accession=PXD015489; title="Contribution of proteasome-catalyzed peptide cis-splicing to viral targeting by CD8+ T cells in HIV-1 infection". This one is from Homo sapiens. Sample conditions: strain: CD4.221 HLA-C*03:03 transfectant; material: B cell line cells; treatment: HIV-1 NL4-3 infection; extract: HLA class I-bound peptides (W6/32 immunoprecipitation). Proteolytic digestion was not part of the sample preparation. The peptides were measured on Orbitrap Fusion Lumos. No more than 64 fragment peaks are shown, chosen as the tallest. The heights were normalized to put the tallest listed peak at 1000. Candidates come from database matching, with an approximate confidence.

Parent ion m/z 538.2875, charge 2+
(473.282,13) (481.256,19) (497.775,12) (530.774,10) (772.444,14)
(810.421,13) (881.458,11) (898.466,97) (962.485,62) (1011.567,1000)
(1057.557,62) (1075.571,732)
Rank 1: IAM[+15.9949]RDRNAL, 90%
Theoretical neutral mass: 1074.5604 Da
Error: +0.0 ppm
Share of listed intensity explained: 39%
Cleavages seen: 2 of 8
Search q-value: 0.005
Taxon: Homo sapiens
Residues the ladder does not order: A2-D5, R6-L9
Fragment assignments: 1075.57 precursor, 962.49 y8, 473.28 y4